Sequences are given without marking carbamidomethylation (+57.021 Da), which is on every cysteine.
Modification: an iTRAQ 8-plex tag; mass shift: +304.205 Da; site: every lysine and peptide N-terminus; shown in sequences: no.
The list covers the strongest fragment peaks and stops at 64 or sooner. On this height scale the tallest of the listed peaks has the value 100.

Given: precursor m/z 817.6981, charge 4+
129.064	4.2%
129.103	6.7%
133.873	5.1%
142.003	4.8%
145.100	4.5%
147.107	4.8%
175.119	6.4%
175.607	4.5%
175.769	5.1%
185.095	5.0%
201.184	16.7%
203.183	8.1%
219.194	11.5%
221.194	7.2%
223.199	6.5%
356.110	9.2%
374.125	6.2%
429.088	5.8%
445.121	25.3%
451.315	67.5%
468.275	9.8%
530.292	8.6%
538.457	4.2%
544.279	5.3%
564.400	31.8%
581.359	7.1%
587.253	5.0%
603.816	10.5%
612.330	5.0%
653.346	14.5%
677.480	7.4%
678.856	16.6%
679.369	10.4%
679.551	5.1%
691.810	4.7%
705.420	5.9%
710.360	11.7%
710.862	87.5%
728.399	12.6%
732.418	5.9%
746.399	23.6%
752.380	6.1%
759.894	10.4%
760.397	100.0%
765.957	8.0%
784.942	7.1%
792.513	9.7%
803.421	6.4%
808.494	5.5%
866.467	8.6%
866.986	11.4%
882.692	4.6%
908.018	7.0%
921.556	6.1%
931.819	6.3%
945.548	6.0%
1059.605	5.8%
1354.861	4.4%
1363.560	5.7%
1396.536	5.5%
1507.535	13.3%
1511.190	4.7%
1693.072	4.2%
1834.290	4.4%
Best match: YLVQHNM[Oxidation]VDVLVTTAGGVEEDLIK
Estimated probability: 0.99
Calculated mass: 3266.7682 Da
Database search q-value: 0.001
From protein: Deoxyhypusine synthase (Dhps, Q6AY53)
Residues: 118-141
Measured neutral mass: 3266.763 Da
Interpreted peaks: 451.315 is y1; 564.400 is y2; 677.480 is y3; 792.513 is y4; 921.556 is y5; 468.275 is b1; 581.359 is b2; 808.494 is b4; 945.548 is b5; 1059.605 is b6; 530.292 is b6 2+; 603.816 is b7 2+; 653.346 is b8 2+; 710.862 is b9 2+; 760.397 is b10 2+; 866.467 is b12 2+; 129.064 is internal-AG; 356.110 is internal-EED-H2O; 374.125 is internal-EED

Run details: Sample: Rattus rattus. Recorded for this sample: material: INS-1E insulinoma cells; strain: INS-1E. Digestion was done with trypsin. Acquisition: HCD on LTQ Orbitrap Velos.